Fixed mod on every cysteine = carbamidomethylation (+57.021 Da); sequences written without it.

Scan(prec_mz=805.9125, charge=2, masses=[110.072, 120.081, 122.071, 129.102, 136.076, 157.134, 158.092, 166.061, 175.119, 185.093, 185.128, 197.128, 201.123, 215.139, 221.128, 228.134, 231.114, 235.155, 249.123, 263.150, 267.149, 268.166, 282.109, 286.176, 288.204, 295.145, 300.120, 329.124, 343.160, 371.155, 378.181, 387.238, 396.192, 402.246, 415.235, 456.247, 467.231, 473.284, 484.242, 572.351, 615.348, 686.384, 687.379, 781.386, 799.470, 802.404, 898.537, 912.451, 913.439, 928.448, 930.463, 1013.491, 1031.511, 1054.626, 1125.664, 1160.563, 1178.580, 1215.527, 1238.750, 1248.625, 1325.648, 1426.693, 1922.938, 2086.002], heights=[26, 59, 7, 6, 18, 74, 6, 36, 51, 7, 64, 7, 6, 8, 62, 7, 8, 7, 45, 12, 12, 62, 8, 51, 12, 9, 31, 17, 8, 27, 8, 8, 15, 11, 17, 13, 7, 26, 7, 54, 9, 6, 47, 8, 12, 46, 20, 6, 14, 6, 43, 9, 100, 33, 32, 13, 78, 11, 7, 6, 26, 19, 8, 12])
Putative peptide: AITFFTQDDVANLR [98%]
Chemical formula: C72H111N19O23 | Calculated mass: 1609.8100 Da | Precursor error: +0.3 ppm | Intensity explained: 71% | Bond coverage: 12 of 13 | From protein: Probable ATP-dependent RNA helicase DDX52 (LOC118269056, A0A9R0D4D0) | Measured neutral mass: 1609.810 Da
Fragment assignments: imm. F at 120.081 | a2 at 157.134 | y1-NH3 at 158.092 | y1 at 175.119 | b2 at 185.128 | internal-IT-H2O at 197.128 | internal-IT at 215.139 | internal-TF-CO at 221.128 | internal-NL at 228.134 | internal-TF-H2O at 231.114 | internal-TF at 249.123 | internal-FF-CO at 267.149 | b3-H2O at 268.166 | b3 at 286.176 | y2 at 288.204 | internal-FF at 295.145 | internal-TFF-H2O at 378.181 | internal-TFF at 396.192 | y3 at 402.246 | b4-H2O at 415.235 | y4 at 473.284 | y5 at 572.351 | y6 at 687.379 | y7 at 802.404 | y8-H2O at 912.451 | y8-NH3 at 913.439 | y8 at 930.463 | y9 at 1031.511 | y10-H2O at 1160.563 | y10 at 1178.580 | y11 at 1325.648 | y12 at 1426.693

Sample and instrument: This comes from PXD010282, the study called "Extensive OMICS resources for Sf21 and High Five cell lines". Species in the dataset: Spodoptera frugiperda and Trichoplusia ni. Recorded for this sample: strain: Sf21; material: cells; extract: tryptic peptides, high pH reversed-phase prefractionated; method: MaxQuant Andromeda peak list, HCD FTMS. Proteins were subjected to digestion with trypsin. Charge deconvolution was applied to those fragments whose charge was readable.